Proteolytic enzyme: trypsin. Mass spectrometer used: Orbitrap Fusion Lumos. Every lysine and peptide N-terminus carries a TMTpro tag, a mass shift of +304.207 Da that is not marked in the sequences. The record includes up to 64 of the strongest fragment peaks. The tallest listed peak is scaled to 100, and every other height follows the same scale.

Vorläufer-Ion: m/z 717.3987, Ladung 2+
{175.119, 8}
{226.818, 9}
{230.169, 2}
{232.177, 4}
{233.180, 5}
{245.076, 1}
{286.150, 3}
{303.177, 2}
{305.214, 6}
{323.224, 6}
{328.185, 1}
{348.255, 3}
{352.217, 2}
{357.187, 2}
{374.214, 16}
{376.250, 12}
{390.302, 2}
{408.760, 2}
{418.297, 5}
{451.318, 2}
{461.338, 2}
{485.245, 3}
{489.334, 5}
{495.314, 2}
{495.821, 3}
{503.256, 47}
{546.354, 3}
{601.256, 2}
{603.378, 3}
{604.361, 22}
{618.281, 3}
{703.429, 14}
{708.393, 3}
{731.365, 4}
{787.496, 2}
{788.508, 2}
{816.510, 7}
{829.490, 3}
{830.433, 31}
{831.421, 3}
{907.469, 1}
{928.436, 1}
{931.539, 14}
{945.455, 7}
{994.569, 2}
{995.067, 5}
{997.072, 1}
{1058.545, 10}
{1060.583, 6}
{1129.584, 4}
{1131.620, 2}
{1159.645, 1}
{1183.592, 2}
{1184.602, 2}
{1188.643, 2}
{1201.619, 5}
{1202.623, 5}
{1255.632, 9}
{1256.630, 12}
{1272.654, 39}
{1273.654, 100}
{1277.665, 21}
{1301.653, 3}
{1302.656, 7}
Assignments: 175.119: y1, 303.177: y3, 374.214: y4, 503.256: y5, 618.281: y6, 731.365: y7, 830.433: y8, 945.455: y9, 1058.545: y10, 376.250: b1, 489.334: b2, 604.361: b3, 703.429: b4, 816.510: b5, 931.539: b6, 1060.583: b7, 1131.620: b8, 1188.643: b9, 286.150: y3-17, 357.187: y4-17, 485.245: y5-18, 601.256: y6-17, 928.436: y9-17, 348.255: a1, 461.338: a2, 708.393: p-18(2+), 245.076: int DE, 328.185: int IDV, 305.214: tag ion
Potential peptides:
  AIDVIDEAGAR (confident, 99%)
Monoisotopic mass: 1432.7846 Da; Precursor mass error: -1.3 ppm; Matched intensity: 46%; Bonds covered: 10 of 10; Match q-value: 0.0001; Measured neutral mass: 1432.783 Da